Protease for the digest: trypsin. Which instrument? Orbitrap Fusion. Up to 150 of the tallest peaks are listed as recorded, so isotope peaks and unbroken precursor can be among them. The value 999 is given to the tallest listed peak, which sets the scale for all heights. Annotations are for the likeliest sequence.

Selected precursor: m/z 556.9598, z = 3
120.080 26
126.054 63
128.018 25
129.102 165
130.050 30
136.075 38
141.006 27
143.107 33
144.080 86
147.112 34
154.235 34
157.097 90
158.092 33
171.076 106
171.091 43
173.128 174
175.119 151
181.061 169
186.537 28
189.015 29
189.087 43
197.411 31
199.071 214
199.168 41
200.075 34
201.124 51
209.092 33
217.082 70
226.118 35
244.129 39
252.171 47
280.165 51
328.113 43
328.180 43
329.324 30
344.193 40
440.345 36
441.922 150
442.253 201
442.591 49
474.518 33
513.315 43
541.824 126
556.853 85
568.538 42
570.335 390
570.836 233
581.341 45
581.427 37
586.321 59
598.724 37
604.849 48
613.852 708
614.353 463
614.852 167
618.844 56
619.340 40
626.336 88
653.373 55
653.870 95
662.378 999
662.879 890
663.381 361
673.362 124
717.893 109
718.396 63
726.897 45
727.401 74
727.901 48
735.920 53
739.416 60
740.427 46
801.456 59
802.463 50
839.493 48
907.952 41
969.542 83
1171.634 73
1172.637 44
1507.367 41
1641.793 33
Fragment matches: 175.119: y1 +R | 513.315: y9++ | 541.824: y10++ +G | 570.335: y11++ +G | 613.852: y12++ +S | 662.378: y13++ +P | 441.922: y13+++ | 726.897: y14++ +E | 217.082: b2 +ES | 158.092: y1-NH3 | 442.253: y3-NH3 | 626.336: y5-NH3 | 739.416: y6-NH3 | 604.849: y12-H2O++ | 653.373: y13-H2O++ | 653.870: y13-NH3++ | 717.893: y14-H2O++ | 199.071: b2-H2O | 328.113: b3-H2O | 189.087: a2 | 173.128: int LS-CO | 201.124: int LS | 226.118: int PQ | 200.075: b2-H2O iso1 | 570.836: y11++ iso1 | 614.353: y12++ iso1 | 614.852: y12++ iso2 | 662.879: y13++ iso1 | 663.381: y13++ iso2 | 718.396: y14-H2O++ iso1 | 727.401: y14++ iso1 | 727.901: y14++ iso2
Possible peptides:
1) ESEPSGGGIVLSPQRR [90%]
Modified residues: none
Formula: C69H117N23O25
Monoisotopic mass: 1667.8591 Da
Share of listed intensity explained: 71%
Backbone bonds with an ion: 7 of 15
Neutral mass: 1667.858 Da
Residues whose order the peaks leave open: E1-S2, G8-R15